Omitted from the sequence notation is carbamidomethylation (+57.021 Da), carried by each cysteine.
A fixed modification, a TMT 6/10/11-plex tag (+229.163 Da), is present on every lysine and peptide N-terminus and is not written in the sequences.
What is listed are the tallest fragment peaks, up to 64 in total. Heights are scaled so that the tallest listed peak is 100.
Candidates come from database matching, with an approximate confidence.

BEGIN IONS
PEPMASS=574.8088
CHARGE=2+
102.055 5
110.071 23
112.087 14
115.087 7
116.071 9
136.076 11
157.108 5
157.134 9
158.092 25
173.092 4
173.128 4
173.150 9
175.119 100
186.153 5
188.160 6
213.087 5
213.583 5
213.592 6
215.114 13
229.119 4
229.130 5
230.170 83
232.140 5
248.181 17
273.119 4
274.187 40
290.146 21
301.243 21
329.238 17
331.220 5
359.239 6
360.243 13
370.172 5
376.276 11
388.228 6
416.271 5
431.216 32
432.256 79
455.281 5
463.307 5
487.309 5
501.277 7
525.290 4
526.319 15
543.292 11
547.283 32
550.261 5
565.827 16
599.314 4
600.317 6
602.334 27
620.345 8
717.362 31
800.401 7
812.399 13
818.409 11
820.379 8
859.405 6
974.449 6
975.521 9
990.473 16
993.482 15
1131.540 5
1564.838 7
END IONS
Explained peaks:
  175.119 y_1
  230.170 tag ion
  432.256 y_4
  547.283 y_5
  717.362 b_5
  602.334 b_4
  158.092 y_1-17
  301.243 a_1
  329.238 b_1
  112.087 immonium R-17
  215.114 y_2-17
  818.409 b_6
  820.379 y_8
  800.401 b_6-18
  416.271 b_2
  487.309 b_3
  232.140 y_2
  157.108 y_1-18
Rank 1: VSADN(deam)TVGR - almost certain
Modified residues: deamidation on N5 | Elemental formula: C44[13C]4H82N13[15N]O18 | Matched intensity: 52% | Bonds covered: 8 of 8 | From protein: Eukaryotic translation initiation factor 3 subunit F (EIF3F, O00303) | Species: Homo sapiens

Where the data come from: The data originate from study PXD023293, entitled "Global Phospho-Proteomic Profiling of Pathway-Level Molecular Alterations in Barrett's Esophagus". Species of origin: Homo sapiens. Proteins were cut into peptides with trypsin. What were the spectra measured on? Q Exactive HF-X. Multiply charged fragments may be listed at their singly charged m/z, since the data were charge-deconvoluted.